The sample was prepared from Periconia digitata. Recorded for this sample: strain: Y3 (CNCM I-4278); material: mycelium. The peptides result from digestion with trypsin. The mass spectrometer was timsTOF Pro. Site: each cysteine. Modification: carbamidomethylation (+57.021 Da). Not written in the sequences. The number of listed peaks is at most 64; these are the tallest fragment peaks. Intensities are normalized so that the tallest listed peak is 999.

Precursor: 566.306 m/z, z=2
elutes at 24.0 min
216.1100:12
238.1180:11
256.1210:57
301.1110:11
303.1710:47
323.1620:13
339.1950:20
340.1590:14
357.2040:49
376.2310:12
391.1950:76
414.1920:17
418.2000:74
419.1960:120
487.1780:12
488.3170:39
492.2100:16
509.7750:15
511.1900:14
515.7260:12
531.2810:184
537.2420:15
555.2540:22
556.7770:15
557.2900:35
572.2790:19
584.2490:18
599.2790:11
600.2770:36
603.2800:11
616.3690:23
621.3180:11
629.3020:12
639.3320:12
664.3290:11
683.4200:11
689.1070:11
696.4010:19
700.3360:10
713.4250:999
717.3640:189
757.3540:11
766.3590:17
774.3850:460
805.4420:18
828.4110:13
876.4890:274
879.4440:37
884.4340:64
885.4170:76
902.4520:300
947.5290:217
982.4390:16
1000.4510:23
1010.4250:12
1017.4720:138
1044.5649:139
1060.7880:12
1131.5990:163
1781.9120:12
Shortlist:
#1 SPAYPQILSR | firm
Molecular formula: C51H82N14O15 | Theoretical neutral mass: 1130.6084 Da | Matched intensity: 44% | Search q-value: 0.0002 | Protein match: Methyltransferase domain-containing protein (PDIGIT_LOCUS2293, A0A9W4U586) | Location: 80-89 | Precursor neutral mass: 1130.597 Da
Explained peaks: y4+ = 488.3170; y5+ = 616.3690; y6+ = 713.4250; y7+ = 876.4890; y8+ = 947.5290; y9+ = 1044.5649; b4+ = 419.1960; y6-NH3+ = 696.4010; b3-H2O+ = 238.1180; a4+ = 391.1950
Likely co-fragmented peptide: LDQGWLDQR, charge 2, m/z 565.78; its peaks: y3+ = 418.2000; b5+ = 600.2770; y5+ = 717.3640; y6+ = 774.3850; y8+ = 1017.4720